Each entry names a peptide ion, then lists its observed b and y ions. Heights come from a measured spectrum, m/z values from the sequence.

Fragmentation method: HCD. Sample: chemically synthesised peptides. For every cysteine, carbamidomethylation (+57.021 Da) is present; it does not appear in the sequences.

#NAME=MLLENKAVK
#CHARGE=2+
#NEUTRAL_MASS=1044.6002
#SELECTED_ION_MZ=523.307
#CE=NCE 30
147.1128 <170> [y1]
245.1318 <360> [b2]
246.1812 <40> [y2]
317.2183 <50> [y3]
358.2159 <40> [b3]
401.2451 <100> [y7(2+)]
457.7871 <60> [y8(2+)]
487.2585 <10> [b4]
559.3562 <160> [y5]
688.3988 <340> [y6]
729.3964 <20> [b6]
800.4335 <20> [b7]
801.4828 <1000> [y7]
899.5019 <60> [b8]
914.5670 <240> [y8]

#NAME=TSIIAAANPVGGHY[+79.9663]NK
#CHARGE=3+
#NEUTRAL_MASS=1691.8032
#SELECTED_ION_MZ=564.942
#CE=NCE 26
147.1128 <20> [y1]
189.0870 <150> [b2]
302.1711 <180> [b3]
415.2551 <70> [b4]
476.2079 <160> [y8(2+)]
486.2922 <20> [b5]
504.1854 <20> [y3]
533.2293 <140> [y9(2+)]
568.7479 <200> [y10(2+)]
604.2664 <370> [y11(2+)]
639.7850 <1000> [y12(2+)]
641.2443 <10> [y4]
696.3270 <680> [y13(2+)]
698.2657 <30> [y5]
752.8690 <190> [y14(2+)]
755.2872 <190> [y6]
796.3851 <30> [y15(2+)]
854.3557 <30> [y7]
951.4084 <330> [y8]
1065.4513 <50> [y9]
1136.4884 <30> [y10]

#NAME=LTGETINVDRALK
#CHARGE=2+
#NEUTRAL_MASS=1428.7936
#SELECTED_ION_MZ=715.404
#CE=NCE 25
147.1128 <400> [y1]
215.1390 <320> [b2]
260.1969 <140> [y2]
331.2340 <60> [y3]
401.2031 <230> [b4]
487.3351 <430> [y4]
502.2508 <160> [b5]
515.3062 <170> [y9(2+)]
550.2908 <70> [b10(2+)]
579.8275 <90> [y10(2+)]
585.8093 <310> [b11(2+)]
602.3621 <290> [y5]
608.3383 <1000> [y11(2+)]
615.3348 <140> [b6]
642.3513 <120> [b12(2+)]
658.8621 <740> [y12(2+)]
701.4304 <160> [y6]
729.3777 <50> [b7]
815.4734 <710> [y7]
828.4462 <60> [b8]
928.5574 <350> [y8]
943.4731 <150> [b9]
1029.6051 <390> [y9]
1099.5742 <60> [b10]
1158.6477 <40> [y10]
1170.6113 <200> [b11]
1215.6692 <390> [y11]
1283.6954 <510> [b12]
1316.7168 <40> [y12]

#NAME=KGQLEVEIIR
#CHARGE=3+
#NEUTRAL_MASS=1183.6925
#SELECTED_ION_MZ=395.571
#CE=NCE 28
175.1190 <930> [y1]
186.1237 <110> [b2]
201.1472 <160> [y3(2+)]
288.2030 <410> [y2]
314.1823 <60> [b3]
315.2027 <60> [y5(2+)]
401.2871 <790> [y3]
427.2664 <330> [b4]
500.2953 <20> [y8(2+)]
530.3297 <1000> [y4]
556.3090 <530> [b5]
629.3981 <380> [y5]
655.3774 <160> [b6]
758.4407 <20> [y6]
784.4199 <60> [b7]
871.5247 <20> [y7]

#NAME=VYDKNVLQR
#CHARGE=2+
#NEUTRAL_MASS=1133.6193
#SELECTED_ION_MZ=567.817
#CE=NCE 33
175.1190 <420> [y1]
263.1390 <90> [b2]
303.1775 <80> [y2]
378.1660 <50> [b3]
379.2376 <200> [y6(2+)]
416.2616 <230> [y3]
436.7511 <290> [y7(2+)]
506.2609 <50> [b4]
515.3300 <230> [y4]
518.2827 <670> [y8(2+)]
620.3038 <50> [b5]
629.3729 <700> [y5]
757.4679 <370> [y6]
872.4948 <1000> [y7]
960.5149 <60> [b8]
1035.5582 <290> [y8]